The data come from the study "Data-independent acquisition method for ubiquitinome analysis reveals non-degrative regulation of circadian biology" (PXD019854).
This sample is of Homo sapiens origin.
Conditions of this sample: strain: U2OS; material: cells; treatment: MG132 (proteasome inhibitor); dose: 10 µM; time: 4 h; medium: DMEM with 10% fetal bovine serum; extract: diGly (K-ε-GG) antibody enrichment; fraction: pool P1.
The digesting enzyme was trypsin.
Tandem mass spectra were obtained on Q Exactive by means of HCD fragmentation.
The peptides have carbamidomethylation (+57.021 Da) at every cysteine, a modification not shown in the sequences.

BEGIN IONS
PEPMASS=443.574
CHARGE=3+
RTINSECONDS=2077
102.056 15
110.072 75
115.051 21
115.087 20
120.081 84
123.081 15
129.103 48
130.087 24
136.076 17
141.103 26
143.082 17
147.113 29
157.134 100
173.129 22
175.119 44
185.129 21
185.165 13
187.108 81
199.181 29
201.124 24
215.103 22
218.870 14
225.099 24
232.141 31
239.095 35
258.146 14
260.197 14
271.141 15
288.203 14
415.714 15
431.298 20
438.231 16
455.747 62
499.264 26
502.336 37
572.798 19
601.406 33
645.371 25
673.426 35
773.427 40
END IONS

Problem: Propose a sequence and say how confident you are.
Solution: ALFSHQDK[GG]LR
Match probability: 0.99

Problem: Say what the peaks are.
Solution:
157.134	a2
120.081	imm F
110.072	imm H
455.747	y6²⁺
175.119	y1
773.427	y5
499.264	y7²⁺
645.371	y4
225.099	internal-SH
185.129	b2
572.798	y8²⁺
288.203	y2

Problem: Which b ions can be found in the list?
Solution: b2.

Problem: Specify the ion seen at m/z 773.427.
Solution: Identity of m/z 773.427: y5 - the last 5 residues (QDKLR), charge 1+.

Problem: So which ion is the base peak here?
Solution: The ion observed at m/z 157.134 is a2. It represents the first 2 residues (AL), charge 1+, minus CO.